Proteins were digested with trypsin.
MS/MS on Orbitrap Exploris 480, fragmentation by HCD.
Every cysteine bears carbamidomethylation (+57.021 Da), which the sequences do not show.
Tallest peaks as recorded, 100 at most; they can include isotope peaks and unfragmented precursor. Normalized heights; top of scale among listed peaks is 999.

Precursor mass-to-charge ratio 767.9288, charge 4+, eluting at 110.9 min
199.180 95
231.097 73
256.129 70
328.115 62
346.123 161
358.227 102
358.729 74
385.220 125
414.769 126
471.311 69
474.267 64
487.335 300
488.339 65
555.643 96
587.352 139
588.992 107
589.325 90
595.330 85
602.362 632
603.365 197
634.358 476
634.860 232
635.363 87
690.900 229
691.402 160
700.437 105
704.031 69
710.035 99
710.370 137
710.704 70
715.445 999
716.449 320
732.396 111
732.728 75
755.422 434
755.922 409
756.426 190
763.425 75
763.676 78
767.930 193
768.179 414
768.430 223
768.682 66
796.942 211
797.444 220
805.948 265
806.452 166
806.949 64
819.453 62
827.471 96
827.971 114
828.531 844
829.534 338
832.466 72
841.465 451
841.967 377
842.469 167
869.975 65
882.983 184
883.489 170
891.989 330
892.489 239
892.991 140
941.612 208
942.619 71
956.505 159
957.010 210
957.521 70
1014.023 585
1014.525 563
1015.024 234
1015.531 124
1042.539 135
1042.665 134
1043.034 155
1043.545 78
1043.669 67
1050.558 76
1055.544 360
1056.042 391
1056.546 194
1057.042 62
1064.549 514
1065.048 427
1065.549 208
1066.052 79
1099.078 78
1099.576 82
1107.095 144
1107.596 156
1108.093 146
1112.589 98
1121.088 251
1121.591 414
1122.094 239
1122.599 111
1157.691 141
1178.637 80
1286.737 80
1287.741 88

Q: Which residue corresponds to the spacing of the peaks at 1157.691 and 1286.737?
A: Between the peaks lies a gap of 129.046, matching glutamate (E), for which the residue mass is 129.043.

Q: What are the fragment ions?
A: ET internal 231.097 | TED-H2O internal 328.115 | TED internal 346.123 | y6++ 358.227 | y6++ 13C 358.729 | b3 385.220 | y7++ 414.769 | y8++ 471.311 | y4 487.335 | y4 13C 488.339 | y5 602.362 | y5 13C 603.365 | b11++ 634.358 | b11++ 13C 634.860 | b11++ 13C2 635.363 | b12++ 690.900 | b12++ 13C 691.402 | b19+++ 710.035 | b19+++ 13C 710.370 | b19+++ 13C2 710.704 | y6 715.445 | y6 13C 716.449 | b13++ 755.422 | b13++ 13C 755.922 | b13++ 13C2 756.426 | parent-H2O++++ 763.425 | parent-NH3++++ 763.676 | parent++++ 767.930 | parent++++ 13C 768.179 | parent++++ 13C2 768.430 | parent++++ 13C3 768.682 | b14-H2O++ 796.942 | b14-H2O++ 13C 797.444 | b14++ 805.948 | b14++ 13C 806.452 | b14++ 13C2 806.949 | y7 828.531 | y7 13C 829.534 | b15-H2O++ 832.466 | b15++ 841.465 | b15++ 13C 841.967 | b15++ 13C2 842.469 | b16-H2O++ 882.983 | b16-H2O++ 13C 883.489 | b16++ 891.989 | b16++ 13C 892.489 | b16++ 13C2 892.991 | y8 941.612 | y8 13C 942.619 | b17++ 956.505 | b17++ 13C 957.010 | b18++ 1014.023 | b18++ 13C 1014.525 | b18++ 13C2 1015.024 | b18++ 13C3 1015.531 | y9 1042.665 | y9 13C 1043.669 | b19-H2O++ 1055.544 | b19-H2O++ 13C 1056.042 | b19-H2O++ 13C2 1056.546 | b19-H2O++ 13C3 1057.042 | b19++ 1064.549 | b19++ 13C 1065.048 | b19++ 13C2 1065.549 | b19++ 13C3 1066.052 | b20++ 1121.088 | b20++ 13C 1121.591 | b20++ 13C2 1122.094 | b20++ 13C3 1122.599 | y10 1157.691 | y11 1286.737 | y11 13C 1287.741

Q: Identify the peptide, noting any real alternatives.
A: LRDLRIGTLNDIETATEDTLIIDALRK
Chance of being right: 99%